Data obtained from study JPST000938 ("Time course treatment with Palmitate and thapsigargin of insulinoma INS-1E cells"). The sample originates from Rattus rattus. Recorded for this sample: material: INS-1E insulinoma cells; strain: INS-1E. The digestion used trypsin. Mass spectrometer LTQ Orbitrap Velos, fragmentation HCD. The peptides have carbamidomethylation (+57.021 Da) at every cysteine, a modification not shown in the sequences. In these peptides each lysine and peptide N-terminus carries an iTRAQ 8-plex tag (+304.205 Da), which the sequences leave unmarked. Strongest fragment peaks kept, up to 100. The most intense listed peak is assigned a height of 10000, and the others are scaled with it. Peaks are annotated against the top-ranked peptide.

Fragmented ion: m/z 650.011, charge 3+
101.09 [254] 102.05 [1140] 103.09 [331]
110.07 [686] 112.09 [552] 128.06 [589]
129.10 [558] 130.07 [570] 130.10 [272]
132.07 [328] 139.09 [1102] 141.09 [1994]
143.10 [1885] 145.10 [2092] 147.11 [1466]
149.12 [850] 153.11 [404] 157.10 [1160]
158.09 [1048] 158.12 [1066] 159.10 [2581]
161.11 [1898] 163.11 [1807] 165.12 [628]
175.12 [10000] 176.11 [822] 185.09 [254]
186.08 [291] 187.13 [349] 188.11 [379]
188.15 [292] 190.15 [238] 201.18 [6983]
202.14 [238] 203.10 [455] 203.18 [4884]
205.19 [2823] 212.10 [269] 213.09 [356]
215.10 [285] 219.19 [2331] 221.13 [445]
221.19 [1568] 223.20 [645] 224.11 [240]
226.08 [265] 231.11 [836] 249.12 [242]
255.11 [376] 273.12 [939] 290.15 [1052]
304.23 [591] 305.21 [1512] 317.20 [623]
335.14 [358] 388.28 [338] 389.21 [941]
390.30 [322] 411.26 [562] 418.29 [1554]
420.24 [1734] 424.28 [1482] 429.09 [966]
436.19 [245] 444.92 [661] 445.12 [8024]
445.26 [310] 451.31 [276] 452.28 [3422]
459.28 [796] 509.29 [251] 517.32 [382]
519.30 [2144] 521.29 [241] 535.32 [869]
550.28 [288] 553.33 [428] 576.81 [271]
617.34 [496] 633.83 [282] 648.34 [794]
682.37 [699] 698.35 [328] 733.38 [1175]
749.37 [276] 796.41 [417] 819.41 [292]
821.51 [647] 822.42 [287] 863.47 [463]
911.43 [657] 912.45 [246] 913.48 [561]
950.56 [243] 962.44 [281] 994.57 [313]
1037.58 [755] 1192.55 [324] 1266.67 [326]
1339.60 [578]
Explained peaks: 175.12 (y(1)), 452.28 (b(1)), 519.30 (y(6)^2), 305.21 (tag ion), 424.28 (a(1)), 102.05 (immonium E), 290.15 (y(2)), 158.09 (y(1)-17), 389.21 (y(3)), 273.12 (y(2)-17), 535.32 (b(2)-18), 1037.58 (y(6)), 682.37 (b(3)), 911.43 (b(5)), 821.51 (y(4)), 411.26 (y(4)^2), 112.09 (immonium R-17), 553.33 (b(2)), 796.41 (b(4)), 698.35 (y(9)^2), 1266.67 (y(8)), 633.83 (y(8)^2), 576.81 (y(7)^2), 912.45 (b(5) iso1), 950.56 (y(5))
Possible identities:
* FTENDSEKVDR, 0.99
PTMs: only the fixed ones | Share of listed intensity explained: 30% | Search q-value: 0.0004 | Observed mass: 1947.011 Da | Residues the ladder does not order: none